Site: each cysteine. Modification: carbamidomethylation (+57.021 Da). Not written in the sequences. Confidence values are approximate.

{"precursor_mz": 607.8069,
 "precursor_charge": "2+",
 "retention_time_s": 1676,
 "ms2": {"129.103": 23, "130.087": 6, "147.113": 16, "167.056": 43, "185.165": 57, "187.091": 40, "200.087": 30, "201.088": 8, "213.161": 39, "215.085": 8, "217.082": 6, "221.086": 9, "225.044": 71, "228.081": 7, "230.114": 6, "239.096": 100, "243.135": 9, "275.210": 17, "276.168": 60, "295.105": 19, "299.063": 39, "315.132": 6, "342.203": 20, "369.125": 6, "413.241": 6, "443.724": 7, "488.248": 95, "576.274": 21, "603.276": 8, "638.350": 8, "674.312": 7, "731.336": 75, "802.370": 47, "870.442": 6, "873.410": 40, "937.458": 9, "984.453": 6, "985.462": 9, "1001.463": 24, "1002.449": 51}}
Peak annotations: y2 +TR 276.168 | y4 +PD 488.248 | y5 +D 603.276 | y6 +A 674.312 | y7 +G 731.336 | y8 +A 802.370 | y9 +A 873.410 | y10 +E 1002.449 | b2 +VL 213.161 | b3 +E 342.203 | b4 +A 413.241 | a2 185.165 | internal EA 201.088 | internal DT 217.082 | internal LE 243.135 | internal AGAD 315.132
Likeliest peptide: VLEAAGADPDTR, very strong
Monoisotopic mass: 1213.5939 Da; Intensity explained: 50%

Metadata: Species of origin: Homo sapiens. Protease: trypsin. The data were collected using HCD fragmentation.